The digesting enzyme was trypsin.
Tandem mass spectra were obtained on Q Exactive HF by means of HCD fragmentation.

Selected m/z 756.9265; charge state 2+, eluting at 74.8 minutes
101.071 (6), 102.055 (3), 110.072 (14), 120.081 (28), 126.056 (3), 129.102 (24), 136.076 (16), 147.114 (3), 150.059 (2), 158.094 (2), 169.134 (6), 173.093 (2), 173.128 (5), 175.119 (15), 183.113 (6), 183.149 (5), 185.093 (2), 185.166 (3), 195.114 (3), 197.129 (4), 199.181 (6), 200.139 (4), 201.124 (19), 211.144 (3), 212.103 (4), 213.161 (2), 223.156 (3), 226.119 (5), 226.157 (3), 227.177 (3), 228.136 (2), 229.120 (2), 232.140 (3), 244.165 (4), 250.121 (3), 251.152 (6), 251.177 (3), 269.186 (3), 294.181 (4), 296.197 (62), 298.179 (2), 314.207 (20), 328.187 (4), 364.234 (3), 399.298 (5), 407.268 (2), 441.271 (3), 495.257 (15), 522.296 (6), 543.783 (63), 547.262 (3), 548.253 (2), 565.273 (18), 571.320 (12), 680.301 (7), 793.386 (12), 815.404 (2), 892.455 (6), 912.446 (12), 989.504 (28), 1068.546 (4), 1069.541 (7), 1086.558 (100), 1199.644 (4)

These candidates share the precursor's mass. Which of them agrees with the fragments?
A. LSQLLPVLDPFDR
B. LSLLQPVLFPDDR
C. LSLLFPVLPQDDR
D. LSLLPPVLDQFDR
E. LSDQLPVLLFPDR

LSLLPPVLDQFDR, option D. Looking at matched b and y ions, we get 2 for A, 6 for B, 6 for C, 12 for D and 2 for E.

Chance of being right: 99%
Peak identities: imm(Q) (101.071), imm(F) (120.081), y1-NH3 (158.094), internal PV-CO (169.134), a2 (173.128), y1 (175.119), b2-H2O (183.113), internal LP-CO (183.149), internal VL-CO (185.166), internal PP (195.114), internal PV (197.129), internal LL-CO (199.181), b2 (201.124), internal LP (211.144), internal VL (213.161), internal LL (227.177), internal LD (229.120), internal PPV (294.181), b3-H2O (296.197), b3 (314.207), internal VLD (328.187), internal LPPV (407.268), y8 2+ (495.257), internal PPVLD (522.296), y9 2+ (543.783), y4-H2O (547.262), y4 (565.273), y5 (680.301), y6 (793.386), y7 (892.455), y8 (989.504), y9-H2O (1068.546), y9-NH3 (1069.541), y9 (1086.558), y10 (1199.644)